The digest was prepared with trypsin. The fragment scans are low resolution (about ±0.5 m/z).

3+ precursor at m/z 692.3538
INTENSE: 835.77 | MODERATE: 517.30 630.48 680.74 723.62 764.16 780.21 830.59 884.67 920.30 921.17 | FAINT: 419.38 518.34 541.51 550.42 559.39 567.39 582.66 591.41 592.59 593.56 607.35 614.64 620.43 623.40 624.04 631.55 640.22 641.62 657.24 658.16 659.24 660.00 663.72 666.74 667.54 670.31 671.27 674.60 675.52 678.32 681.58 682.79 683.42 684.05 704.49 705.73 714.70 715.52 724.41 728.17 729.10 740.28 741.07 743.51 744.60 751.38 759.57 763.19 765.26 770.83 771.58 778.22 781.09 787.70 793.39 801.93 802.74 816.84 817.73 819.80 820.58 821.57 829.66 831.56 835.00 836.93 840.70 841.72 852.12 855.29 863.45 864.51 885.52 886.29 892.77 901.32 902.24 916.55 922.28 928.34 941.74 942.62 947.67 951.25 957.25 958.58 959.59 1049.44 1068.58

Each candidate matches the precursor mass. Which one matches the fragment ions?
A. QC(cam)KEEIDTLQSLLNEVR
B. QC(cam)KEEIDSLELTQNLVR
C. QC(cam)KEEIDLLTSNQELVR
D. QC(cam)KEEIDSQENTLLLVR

Candidate A.

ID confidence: 0.99
Fragment ions: 517.30 -> y4, 518.34 -> y4 iso1, 550.42 -> b9-H2O++, 623.40 -> b10++, 630.48 -> y5, 631.55 -> y5 iso1, 723.62 -> b12++, 743.51 -> y6, 744.60 -> y6 iso1, 780.21 -> b13++, 830.59 -> y7, 831.56 -> y7 iso1, 951.25 -> b16++, 958.58 -> y8, 959.59 -> y8 iso1